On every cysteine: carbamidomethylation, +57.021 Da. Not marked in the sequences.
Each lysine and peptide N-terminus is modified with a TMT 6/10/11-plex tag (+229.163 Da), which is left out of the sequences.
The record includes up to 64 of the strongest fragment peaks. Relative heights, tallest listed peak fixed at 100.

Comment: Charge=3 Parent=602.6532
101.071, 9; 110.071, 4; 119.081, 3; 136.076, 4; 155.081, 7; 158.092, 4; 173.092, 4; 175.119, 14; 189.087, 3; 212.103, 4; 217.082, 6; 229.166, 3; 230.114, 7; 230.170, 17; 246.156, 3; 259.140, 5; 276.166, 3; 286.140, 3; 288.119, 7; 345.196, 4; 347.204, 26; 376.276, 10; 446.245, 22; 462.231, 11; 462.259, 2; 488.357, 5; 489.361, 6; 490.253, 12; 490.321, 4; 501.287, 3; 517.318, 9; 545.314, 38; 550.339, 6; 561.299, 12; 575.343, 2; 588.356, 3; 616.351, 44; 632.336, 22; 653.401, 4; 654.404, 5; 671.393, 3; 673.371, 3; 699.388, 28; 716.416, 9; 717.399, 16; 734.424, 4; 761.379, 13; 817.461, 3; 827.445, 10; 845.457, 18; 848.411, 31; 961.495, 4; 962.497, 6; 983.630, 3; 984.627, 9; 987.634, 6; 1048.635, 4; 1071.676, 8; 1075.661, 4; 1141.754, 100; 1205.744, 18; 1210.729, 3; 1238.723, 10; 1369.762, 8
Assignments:
y_1 +R	175.12
y_2 +T	276.17
y_3 +A	347.20
y_4 +D	462.23
y_5 +V	561.30
y_6 +A	632.34
y_7 +E	761.38
y_8 +S	848.41
y_9 +L	961.50
b_1 +D	345.20
b_2 +T	446.25
b_3 +V	545.31
b_4 +A	616.35
b_5 +T	717.40
b_6 +Q	845.46
y_1-NH3	158.09
y_2-NH3	259.14
b_5-H2O	699.39
b_6-H2O	827.45
a_3	517.32
a_4	588.36
a_6	817.46
int(AT-H2O)	155.08
int(AT)	173.09
int(SE-CO)	189.09
int(TQ-H2O)	212.10
int(SE)	217.08
int(TQ)	230.11
int(AVD)	286.14
int(SEA)	288.12
immonium Q	101.07
tag ion	230.17
Sequences that fit:
* DTVATQLSEAVDATR (99%)
Chemical formula: C72[13C]4H129N20[15N]O29 | Monoisotopic mass: 1804.9370 Da | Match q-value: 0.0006 | Protein's organism: Homo sapiens | Neutral mass: 1804.938 Da | Stretches of unproven order: none

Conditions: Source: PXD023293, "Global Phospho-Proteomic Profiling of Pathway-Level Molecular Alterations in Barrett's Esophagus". Species: Homo sapiens. The sample: material: esophageal biopsy; multiplexed: Barrett's esophagus, paired adjacent normal and non-Barrett's control biopsies. The sample was digested using trypsin. Measured on Q Exactive HF-X. Multiply charged fragments may be listed at their singly charged m/z, since the data were charge-deconvoluted.